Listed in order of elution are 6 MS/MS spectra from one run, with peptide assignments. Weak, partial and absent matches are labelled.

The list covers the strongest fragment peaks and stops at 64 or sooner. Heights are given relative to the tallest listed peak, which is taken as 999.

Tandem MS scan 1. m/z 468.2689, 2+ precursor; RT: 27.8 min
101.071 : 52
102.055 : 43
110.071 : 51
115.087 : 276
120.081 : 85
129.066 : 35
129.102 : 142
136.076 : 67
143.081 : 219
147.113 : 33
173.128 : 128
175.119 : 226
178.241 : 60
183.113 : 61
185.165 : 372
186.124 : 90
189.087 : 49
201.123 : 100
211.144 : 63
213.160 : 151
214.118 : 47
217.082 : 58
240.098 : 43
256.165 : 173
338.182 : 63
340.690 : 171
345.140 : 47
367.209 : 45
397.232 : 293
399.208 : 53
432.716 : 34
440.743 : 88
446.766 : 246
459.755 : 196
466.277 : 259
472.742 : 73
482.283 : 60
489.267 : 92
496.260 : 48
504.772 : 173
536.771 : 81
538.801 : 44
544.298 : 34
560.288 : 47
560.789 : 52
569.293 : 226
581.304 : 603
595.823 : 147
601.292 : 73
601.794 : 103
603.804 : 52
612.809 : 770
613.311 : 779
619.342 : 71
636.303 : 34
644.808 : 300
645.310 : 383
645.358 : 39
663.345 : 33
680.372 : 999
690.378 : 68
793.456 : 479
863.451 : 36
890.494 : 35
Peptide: [+43.0058]-VIVDKYR, probability 80%
Interpreted peaks: y5 (680.372); y4 (581.304); y6 (793.456); int. IV-CO (185.165); y6^2 (397.232); a1 (115.087); y3 (466.277); y1 (175.119); b1 (143.081); parent-NH3^2 (459.755); b2 (256.165); y5^2 (340.690); int. IV (213.160); imm Y (136.076); y2 (338.182); y5-NH3 (663.345)

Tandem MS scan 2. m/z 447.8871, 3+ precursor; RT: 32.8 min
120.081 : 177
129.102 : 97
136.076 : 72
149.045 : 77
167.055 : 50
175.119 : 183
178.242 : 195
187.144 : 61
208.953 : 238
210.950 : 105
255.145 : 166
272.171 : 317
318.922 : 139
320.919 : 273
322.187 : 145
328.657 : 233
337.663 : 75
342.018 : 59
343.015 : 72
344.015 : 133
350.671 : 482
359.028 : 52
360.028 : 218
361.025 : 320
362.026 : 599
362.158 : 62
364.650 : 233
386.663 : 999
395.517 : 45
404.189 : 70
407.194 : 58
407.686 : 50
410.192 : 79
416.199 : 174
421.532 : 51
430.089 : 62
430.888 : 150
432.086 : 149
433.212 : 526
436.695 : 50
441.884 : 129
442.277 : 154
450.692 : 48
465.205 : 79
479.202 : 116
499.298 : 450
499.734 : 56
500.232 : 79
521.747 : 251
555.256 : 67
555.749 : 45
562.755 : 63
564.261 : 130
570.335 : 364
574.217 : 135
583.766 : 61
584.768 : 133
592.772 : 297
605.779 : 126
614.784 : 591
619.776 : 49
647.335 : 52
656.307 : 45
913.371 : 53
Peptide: ITQYLDAGGIPR with a calcium ion in place of two protons (+37.947 Da); the site is not settled, probability 90%
Interpreted peaks: y11^2 (614.784); y5 (499.298); y6 (570.335); y2 (272.171); y1 (175.119); y2-NH3 (255.145); y4 (442.277); y10^2 (564.261); parent-H2O^3 (441.884); y11-H2O^2 (605.779); y11^3 (410.192); y9^2 (500.232); imm Y (136.076); y10-H2O^2 (555.256); y7^2 (362.158); a2 (187.144); y10-NH3^2 (555.749)

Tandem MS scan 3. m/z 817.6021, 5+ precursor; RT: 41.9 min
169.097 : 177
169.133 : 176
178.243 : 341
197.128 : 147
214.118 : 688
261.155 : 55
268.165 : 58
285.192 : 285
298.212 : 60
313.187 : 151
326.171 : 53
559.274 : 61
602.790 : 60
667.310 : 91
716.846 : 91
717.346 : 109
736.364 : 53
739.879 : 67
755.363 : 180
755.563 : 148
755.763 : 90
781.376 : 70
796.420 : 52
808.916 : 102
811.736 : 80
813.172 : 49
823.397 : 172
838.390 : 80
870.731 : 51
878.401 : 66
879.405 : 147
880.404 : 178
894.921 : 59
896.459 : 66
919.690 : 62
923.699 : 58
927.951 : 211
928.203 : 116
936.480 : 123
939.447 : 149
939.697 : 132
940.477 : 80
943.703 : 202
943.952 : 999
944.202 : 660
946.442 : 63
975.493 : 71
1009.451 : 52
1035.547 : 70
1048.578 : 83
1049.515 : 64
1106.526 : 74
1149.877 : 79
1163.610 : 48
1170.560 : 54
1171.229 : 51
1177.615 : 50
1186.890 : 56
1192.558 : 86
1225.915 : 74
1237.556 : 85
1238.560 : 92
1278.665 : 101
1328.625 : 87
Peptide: AAAVPVEFQEHHLSEVQNM[+15.9949]ASEEKLEQVLSSMKENK with an M+1 precursor, probability 75%; alternatively AAAVPVEFQEHHLSEVQN[+0.9840]M[+15.9949]ASEEKLEQVLSSMKENK, probability 15%
A deamidated peptide is hard to tell from a heavier isotope of the unmodified one.
Interpreted peaks, assuming the first: b3 (214.118); a4 (285.192); b17-H2O^2 (927.951); y7 (823.397); b4 (313.187); y8 (936.480); y17^2 (975.493); y9 (1035.547); y15^2 (896.459); int. AVP (268.165); y2 (261.155); int. PVE (326.171); y6 (736.364); y10 (1163.610)

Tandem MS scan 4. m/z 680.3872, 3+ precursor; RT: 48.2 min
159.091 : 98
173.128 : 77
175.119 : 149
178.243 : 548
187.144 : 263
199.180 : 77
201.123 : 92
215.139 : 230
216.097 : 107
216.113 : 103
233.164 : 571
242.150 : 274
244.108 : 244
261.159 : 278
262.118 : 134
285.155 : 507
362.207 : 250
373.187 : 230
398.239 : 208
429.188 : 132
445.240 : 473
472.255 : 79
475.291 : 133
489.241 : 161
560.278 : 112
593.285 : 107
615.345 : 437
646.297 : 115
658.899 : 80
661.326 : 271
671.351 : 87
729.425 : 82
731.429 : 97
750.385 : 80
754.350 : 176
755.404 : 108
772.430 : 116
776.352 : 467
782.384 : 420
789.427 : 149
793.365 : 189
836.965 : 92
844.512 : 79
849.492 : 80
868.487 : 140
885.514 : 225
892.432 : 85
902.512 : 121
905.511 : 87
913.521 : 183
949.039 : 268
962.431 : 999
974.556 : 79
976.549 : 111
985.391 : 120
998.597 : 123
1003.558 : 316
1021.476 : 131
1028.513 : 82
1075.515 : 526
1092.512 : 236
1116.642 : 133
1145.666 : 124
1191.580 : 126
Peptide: [+43.0058]-VAGAQIQGAKEVLASDLVVK, probability 40%
Interpreted peaks: y19^2 (949.039); y18^2 (913.521); y7 (731.429); y16^2 (849.492); b8-H2O (750.385); y8 (844.512); y3^2 (173.128)

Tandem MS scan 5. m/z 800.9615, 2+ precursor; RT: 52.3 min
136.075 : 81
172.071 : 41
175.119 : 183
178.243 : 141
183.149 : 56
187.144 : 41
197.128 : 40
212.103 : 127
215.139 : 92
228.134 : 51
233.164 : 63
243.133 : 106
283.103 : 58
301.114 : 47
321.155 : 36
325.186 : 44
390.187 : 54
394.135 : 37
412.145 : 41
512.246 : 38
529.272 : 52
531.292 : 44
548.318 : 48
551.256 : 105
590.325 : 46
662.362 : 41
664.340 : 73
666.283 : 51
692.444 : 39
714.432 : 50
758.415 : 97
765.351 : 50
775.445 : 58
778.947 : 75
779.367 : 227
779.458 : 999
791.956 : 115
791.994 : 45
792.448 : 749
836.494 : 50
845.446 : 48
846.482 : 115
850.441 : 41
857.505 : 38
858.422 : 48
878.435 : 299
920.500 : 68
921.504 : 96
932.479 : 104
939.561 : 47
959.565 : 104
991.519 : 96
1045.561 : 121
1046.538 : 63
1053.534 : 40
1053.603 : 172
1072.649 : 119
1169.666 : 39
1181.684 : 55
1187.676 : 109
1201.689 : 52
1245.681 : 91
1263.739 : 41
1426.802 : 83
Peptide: [+43.0058]-TIRDIIALNPLYR, probability 65%
Interpreted peaks: parent-NH3^2 (792.448); y1 (175.119); b9 (1053.603); y9 (1072.649); parent-H2O^2 (791.956); y7 (846.482); y10 (1187.676); y8 (959.565); y6-NH3 (758.415); b12 (1426.802); imm Y (136.075); y6 (775.445); b4 (529.272); y4 (548.318); b8 (939.561); y4-NH3 (531.292); int. LNP (325.186); b11 (1263.739); y5 (662.362); y10-H2O (1169.666); b4-NH3 (512.246); y2-NH3 (321.155)

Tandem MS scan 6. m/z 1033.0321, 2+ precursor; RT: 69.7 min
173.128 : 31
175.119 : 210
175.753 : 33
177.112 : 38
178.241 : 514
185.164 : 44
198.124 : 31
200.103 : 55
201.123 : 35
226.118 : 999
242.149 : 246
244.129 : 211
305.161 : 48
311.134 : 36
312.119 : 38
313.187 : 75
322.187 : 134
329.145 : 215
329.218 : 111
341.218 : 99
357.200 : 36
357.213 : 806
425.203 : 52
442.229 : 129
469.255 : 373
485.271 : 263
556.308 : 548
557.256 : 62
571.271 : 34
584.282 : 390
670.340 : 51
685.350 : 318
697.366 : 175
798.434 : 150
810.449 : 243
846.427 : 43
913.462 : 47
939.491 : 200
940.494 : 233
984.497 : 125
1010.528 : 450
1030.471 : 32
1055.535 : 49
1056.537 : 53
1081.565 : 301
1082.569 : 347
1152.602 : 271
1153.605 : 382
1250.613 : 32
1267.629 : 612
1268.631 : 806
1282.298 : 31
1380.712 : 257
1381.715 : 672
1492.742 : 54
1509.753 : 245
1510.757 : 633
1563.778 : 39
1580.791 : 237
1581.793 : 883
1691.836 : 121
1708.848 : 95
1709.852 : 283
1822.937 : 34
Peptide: [+43.0058]-TVIQAEIDAAAELIDFFR, probability 90%
Calculated monoisotopic mass: 2064.0528 Da
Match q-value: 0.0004
Order taken from the database: T1-V2
Interpreted peaks: b2-H2O (226.118); y11 isotope (1268.631); b3 (357.213); y11 (1267.629); b5 (556.308); y8 (1010.528); y4 (584.282); y10 isotope (1153.605); y3 (469.255); y9 isotope (1082.569); b6 (685.350); y9 (1081.565); y10 (1152.602); b4 (485.271); y12 (1380.712); int. IQ (242.149); y13 (1509.753); y6 (810.449); y14 (1580.791); y7 isotope (940.494); int. QAE (329.145); b2 (244.129); y1 (175.119); y7 (939.491); y5 (697.366); b7 (798.434); y2 (322.187); int. IQAE (442.229); b9 (984.497); y15-NH3 (1691.836); a3 (329.218); int. VIQ (341.218); y15 (1708.848); int. IQA (313.187); int. QA (200.103); y13-NH3 (1492.742); b10 isotope (1056.537); b10 (1055.535); y2-NH3 (305.161); b8 (913.462); y14-NH3 (1563.778); int. QAE-H2O (311.134); y11-NH3 (1250.613)

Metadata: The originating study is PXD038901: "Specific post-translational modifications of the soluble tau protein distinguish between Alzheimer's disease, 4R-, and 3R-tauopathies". Organism of origin: Homo sapiens. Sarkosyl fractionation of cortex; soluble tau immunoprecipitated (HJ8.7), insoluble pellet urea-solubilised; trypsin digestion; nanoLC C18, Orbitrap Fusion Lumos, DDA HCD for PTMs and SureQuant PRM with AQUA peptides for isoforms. Recorded for this sample: material: post mortem brain cortex. Proteins were proteolysed with trypsin. Spectra were acquired by HCD fragmentation; the instrument was Orbitrap Fusion Lumos.